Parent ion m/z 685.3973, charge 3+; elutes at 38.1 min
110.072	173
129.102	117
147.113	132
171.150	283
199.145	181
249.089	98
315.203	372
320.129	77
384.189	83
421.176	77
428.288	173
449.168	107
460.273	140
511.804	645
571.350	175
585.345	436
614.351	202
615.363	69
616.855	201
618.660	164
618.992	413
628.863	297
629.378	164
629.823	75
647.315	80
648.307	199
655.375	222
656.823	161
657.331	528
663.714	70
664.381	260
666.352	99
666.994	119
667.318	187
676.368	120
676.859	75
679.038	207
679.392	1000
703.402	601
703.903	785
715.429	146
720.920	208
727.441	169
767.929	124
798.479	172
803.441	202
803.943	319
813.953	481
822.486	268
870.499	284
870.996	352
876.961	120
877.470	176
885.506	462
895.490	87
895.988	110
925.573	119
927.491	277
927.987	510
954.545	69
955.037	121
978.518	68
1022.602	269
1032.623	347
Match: LSPRLPSAPLHSALGELPAK, near certain, 99%
Modifications: none | Theoretical neutral mass: 2053.1684 Da
Labelled peaks: {"110.072": "imm. H", "129.102": "y1-H2O", "147.113": "y1", "315.203": "y3", "428.288": "y4", "460.273": "b9++", "585.345": "b11++", "614.351": "y6", "616.855": "y12++", "628.863": "b12++", "655.375": "b13-H2O++", "664.381": "b13++", "679.392": "precursor-H2O+++", "720.920": "b14++", "727.441": "y7", "798.479": "y8", "813.953": "b16++", "822.486": "b8", "870.499": "b17++", "870.996": "b17++ iso1", "885.506": "y9", "954.545": "b19++", "1032.623": "b10"}

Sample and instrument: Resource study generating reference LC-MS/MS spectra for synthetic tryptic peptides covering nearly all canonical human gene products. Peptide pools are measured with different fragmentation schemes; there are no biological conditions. The sample: run type: standard. Fragment ions were generated by HCD. Sample: chemically synthesised peptides.